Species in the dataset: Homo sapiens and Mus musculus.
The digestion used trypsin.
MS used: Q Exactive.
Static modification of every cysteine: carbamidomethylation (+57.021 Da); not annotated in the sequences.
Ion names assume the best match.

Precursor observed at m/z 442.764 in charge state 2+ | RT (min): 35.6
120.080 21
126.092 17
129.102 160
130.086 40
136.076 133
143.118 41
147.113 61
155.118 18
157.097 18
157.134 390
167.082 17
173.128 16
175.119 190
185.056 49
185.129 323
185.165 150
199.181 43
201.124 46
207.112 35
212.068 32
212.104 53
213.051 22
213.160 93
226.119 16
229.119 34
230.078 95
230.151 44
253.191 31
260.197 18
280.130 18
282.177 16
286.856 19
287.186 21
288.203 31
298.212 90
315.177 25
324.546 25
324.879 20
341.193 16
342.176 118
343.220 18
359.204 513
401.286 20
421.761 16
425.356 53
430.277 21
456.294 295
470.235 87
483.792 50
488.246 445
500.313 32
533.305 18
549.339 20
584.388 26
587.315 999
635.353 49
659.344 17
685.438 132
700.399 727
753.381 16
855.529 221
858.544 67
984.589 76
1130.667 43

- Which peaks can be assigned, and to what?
  175.119 = y1 +R, 359.204 = y3 +PS, 488.246 = y4 +E, 587.315 = y5 +V, 700.399 = y6 +I, 185.129 = b2 +AL, 298.212 = b3 +I, 341.193 = y3-H2O, 342.176 = y3-NH3, 470.235 = y4-H2O, 157.134 = a2, 185.165 = internal-IV-CO, 201.124 = internal-VE-CO, 213.160 = internal-IV, 229.119 = internal-VE

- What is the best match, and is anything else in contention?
  - ALIVEPSR 0.99

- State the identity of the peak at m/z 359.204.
  mz=359.204; ion=y3; description=the last 3 residues (PSR), charge 1+

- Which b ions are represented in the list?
  b2 and b3.

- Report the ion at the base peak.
  The peak at m/z 587.315 is y5: the last 5 residues (VEPSR), charge 1+.